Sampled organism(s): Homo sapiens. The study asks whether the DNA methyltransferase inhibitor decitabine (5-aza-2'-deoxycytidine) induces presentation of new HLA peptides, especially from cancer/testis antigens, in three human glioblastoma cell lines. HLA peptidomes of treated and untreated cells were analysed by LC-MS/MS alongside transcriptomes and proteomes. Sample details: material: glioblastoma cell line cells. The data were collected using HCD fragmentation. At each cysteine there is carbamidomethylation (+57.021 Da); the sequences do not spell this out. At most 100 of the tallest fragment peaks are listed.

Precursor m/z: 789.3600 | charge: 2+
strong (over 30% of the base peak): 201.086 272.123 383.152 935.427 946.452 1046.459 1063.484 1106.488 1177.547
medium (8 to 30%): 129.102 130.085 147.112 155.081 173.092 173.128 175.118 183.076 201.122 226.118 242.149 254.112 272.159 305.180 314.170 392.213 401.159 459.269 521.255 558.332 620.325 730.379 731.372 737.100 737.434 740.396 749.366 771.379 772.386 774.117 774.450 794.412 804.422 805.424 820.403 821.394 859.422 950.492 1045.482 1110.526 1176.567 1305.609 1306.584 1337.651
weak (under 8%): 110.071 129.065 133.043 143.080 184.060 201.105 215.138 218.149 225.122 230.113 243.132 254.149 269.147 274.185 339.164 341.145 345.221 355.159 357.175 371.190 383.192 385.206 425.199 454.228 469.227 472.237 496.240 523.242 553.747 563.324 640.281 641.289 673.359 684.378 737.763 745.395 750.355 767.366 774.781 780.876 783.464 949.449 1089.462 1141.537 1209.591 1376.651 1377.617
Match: EAAELQDAEVESSAK picked at isotope +1 [fairly high, 90%]
Modified residues: none
Formula: C64H105N17O29
Share of listed intensity explained: 53%
Organism: Homo sapiens
Order not fixed by the main ion series: E1-A2
Fragment matches:
147.112 y(1)
218.149 y(2)
305.180 y(3)
392.213 y(4)
521.255 y(5)
620.325 y(6)
749.366 y(7)
820.403 y(8)
935.427 y(9)
1063.484 y(10)
1176.567 y(11)
1305.609 y(12)
1376.651 y(13)
201.086 b(2)
272.123 b(3)
129.102 y(1)-H2O
130.085 y(1)-NH3
201.122 y(2)-NH3
1045.482 y(10)-H2O
1046.459 y(10)-NH3
523.242 y(10)-H2O²⁺
183.076 b(2)-H2O
254.112 b(3)-H2O
383.152 b(4)-H2O
496.240 b(5)-H2O
173.092 a(2)
143.080 int AA
215.138 int EL-CO
225.122 int EL-H2O
242.149 int LQ
243.132 int EL
314.170 int AEL
357.175 int LQD
371.190 int ELQ
385.206 int AAEL